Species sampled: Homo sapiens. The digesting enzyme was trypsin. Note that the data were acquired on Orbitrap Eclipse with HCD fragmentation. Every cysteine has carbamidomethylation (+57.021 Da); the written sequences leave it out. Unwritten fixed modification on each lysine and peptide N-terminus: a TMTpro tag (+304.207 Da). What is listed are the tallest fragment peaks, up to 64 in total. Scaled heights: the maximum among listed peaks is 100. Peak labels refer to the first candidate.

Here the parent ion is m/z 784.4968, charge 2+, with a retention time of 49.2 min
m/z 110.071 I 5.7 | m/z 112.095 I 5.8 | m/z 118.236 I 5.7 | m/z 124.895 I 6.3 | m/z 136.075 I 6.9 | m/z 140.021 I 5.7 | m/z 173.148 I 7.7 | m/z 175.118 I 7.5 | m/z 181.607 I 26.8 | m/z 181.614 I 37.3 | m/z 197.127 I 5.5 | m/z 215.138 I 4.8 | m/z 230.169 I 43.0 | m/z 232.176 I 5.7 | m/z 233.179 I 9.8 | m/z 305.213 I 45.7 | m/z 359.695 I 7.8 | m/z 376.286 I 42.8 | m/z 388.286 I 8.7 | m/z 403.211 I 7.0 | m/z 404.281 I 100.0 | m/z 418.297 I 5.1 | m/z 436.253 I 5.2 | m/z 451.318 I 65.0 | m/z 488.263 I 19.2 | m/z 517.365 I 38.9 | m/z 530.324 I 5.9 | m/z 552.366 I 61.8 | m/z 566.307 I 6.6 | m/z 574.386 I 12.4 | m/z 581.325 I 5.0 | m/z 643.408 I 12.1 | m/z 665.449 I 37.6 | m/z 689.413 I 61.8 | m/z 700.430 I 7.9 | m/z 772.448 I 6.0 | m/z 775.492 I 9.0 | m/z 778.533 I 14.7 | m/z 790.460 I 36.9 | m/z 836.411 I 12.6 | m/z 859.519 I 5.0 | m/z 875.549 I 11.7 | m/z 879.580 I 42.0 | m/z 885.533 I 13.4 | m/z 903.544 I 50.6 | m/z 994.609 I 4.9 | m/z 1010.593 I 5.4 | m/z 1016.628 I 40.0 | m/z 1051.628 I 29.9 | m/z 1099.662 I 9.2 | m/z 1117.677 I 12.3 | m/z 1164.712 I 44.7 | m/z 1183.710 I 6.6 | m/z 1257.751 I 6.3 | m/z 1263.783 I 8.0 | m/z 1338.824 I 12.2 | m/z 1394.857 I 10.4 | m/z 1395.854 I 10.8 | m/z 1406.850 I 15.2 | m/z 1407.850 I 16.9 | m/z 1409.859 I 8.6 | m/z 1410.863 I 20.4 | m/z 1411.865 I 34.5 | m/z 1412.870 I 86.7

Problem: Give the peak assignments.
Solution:
| m/z | ion |
|---|---|
| 451.32 | y1+ |
| 552.37 | y2+ |
| 665.45 | y3+ |
| 778.53 | y4+ |
| 879.58 | y5+ |
| 994.61 | y6+ |
| 1051.63 | y7+ |
| 1164.71 | y8+ |
| 404.28 | b1+ |
| 517.37 | b2+ |
| 574.39 | b3+ |
| 689.41 | b4+ |
| 790.46 | b5+ |
| 903.54 | b6+ |
| 1016.63 | b7+ |
| 1117.68 | b8+ |
| 772.45 | b5-H2O+ |
| 885.53 | b6-H2O+ |
| 1099.66 | b8-H2O+ |
| 376.29 | a1+ |
| 875.55 | a6+ |
| 775.49 | prec-H2O++ |
| 197.13 | TL-H2O internal |
| 215.14 | TL internal |
| 305.21 | tag ion |

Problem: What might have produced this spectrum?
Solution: VLGDTLLTK (confidence 99%)